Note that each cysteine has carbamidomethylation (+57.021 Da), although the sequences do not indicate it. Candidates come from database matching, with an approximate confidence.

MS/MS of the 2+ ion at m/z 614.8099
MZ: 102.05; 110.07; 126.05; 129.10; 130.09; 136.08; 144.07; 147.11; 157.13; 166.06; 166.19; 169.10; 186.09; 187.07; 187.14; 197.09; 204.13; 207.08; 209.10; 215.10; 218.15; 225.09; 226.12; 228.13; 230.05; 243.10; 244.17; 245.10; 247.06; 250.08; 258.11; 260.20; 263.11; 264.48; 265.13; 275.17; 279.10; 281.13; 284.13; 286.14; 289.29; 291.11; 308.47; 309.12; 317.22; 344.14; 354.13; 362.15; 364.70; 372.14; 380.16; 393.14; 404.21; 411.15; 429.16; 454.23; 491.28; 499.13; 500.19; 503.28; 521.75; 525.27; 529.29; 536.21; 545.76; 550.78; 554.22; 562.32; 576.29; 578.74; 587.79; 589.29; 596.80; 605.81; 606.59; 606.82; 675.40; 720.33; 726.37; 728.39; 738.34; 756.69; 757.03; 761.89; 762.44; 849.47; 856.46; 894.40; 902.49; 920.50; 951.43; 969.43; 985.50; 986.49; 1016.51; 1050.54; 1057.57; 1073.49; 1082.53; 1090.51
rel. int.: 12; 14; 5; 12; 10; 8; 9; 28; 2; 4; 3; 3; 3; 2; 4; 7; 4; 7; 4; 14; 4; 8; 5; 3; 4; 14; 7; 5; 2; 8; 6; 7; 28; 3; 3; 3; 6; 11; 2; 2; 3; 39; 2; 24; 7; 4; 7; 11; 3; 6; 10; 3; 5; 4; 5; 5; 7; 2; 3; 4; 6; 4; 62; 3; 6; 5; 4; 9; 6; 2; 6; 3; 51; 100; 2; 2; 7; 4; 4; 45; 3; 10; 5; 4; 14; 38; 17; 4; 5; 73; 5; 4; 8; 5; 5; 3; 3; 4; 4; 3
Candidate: (ac)-EHASSLASSGLK
ID confidence: secure
Mods: acetylation on the N-terminus; Formula: C51H85N15O20; Calculated monoisotopic mass: 1227.6095 Da; Precursor mass error: -3.5 ppm; Share of listed intensity explained: 54%; Bonds covered: 10 of 11; Taxon: Homo sapiens; Neutral mass: 1227.605 Da; Order taken from the database: none
Annotation: parent-18^2 (605.81), y10 (920.50), y11^2 (529.29), b2-18 (291.11), y9 (849.47), y1 (147.11), b2 (309.12), immonium H (110.07), y8 (762.44), y1-18 (129.10), immonium E (102.05), b3-18 (362.15), a2 (281.13), b3 (380.16), y1-17 (130.09), y6 (562.32), a1 (144.07), y3 (317.22), y7 (675.40), y5 (491.28), y2 (260.20), y10-18 (902.49), b10 (969.43), b9-18 (894.40), b7-18 (720.33), internal-HA (209.10), b5 (554.22), b7 (738.34), y11 (1057.57), b5-18 (536.21)

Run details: The sample originates from Homo sapiens. The protease here was trypsin. The technique used to fragment the peptides was HCD.